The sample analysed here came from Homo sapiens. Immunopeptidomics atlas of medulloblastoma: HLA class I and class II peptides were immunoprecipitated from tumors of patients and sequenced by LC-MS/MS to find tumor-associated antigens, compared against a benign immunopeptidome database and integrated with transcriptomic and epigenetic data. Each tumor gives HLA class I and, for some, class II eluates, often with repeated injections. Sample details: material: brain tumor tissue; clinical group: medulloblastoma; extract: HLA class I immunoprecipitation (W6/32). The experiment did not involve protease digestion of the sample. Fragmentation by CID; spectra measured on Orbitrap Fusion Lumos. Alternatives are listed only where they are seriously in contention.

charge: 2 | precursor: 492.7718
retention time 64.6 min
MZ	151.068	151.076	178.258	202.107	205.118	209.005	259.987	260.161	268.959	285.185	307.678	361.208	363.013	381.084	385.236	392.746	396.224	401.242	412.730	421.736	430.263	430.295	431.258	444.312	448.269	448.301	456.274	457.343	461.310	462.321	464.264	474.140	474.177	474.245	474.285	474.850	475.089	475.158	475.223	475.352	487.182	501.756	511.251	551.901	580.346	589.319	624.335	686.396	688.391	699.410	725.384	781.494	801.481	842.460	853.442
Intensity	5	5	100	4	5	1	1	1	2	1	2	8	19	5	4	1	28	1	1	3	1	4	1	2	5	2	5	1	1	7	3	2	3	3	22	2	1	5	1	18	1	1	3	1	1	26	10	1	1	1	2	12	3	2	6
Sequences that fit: {"AAPGVDLTQL": "near certain, 99%"}
Formula: C43H73N11O15; Bond coverage: 7 of 9
Peak assignments:
y2	260.161
y3	361.208
b5	396.224
b6	511.251
y5	589.319
b7	624.335
y6	688.391
b8	725.384
y8	842.460
b9	853.442